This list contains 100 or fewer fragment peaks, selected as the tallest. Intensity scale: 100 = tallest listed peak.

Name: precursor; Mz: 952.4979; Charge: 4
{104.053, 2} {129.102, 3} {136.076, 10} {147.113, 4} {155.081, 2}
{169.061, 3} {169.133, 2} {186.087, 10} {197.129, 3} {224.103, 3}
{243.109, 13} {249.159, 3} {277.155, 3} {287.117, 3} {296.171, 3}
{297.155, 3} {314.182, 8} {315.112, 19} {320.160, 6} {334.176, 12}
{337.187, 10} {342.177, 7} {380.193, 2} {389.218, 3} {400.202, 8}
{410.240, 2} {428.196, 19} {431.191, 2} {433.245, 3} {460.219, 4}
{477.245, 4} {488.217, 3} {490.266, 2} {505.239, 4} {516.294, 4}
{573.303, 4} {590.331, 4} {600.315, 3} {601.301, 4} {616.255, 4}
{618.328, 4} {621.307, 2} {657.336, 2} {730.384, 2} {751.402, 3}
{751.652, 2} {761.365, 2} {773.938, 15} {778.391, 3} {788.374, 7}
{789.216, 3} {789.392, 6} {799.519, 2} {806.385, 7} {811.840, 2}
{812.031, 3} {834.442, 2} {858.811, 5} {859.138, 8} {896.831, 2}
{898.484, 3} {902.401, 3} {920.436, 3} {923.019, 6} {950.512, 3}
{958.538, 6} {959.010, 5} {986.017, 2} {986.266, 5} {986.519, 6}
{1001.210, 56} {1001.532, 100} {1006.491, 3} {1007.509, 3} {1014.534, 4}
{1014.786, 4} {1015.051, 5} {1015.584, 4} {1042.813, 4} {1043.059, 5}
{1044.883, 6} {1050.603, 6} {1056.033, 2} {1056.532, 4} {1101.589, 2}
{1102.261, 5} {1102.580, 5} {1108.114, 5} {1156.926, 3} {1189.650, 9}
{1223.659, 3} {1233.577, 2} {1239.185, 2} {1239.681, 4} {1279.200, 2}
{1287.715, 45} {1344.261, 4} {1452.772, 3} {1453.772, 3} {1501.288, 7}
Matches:
- GQGVYLGMPGC(+57.02)LPVYDALAGEFIRASGVEARQALLK (near certain)
Theoretical neutral mass: 3805.9648 Da; Mass error: -0.6 ppm; Protein: Endoplasmic reticulum resident protein 29 (ERP29, P30040); Location: 147-182; Precursor neutral mass: 3805.962 Da; Residues whose order the peaks leave open: G1-Q2, G10-C11, A17-L18, G20-E29, A30-L35
Ions assigned: imm. M 104.053; y1-H2O 129.102; imm. Y 136.076; y1 147.113; b2-NH3 169.061; b2 186.087; b3 243.109; a4 314.182; int. PGC(+57.02) 315.112; int. GVY 320.160; int. YLG 334.176; b4 342.177; int. PGC(+57.02)L 428.196; int. GVYL 433.245; a5 477.245; b5-NH3 488.217; b5 505.239; a6 590.331; b6-H2O 600.315; b6-NH3 601.301; b6 618.328; b7-H2O 657.336; a8 778.391; b8-H2O 788.374; y7 799.519; b8 806.385; y24 3+ 858.811; y24 3+ M+1 859.138; y17 2+ 923.019; y18 2+ 958.538; y28 3+ 1001.210; y29 3+ 1044.883; y20 2+ 1050.603; y31 3+ 1101.589; y21 2+ 1108.114; y22 2+ 1189.650; b12 1233.577; y23 2+ 1239.185; y23 2+ M+1 1239.681; y24-NH3 2+ 1279.200; y24 2+ 1287.715; y25 2+ 1344.261; y27 2+ 1452.772; y28 2+ 1501.288

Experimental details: This sample is of Homo sapiens origin. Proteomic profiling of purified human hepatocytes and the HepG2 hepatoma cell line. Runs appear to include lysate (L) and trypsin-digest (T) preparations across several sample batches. Sample conditions: method: Q Exactive, LC-MS/MS. Cleavage enzyme: trypsin. Fragmentation used: HCD.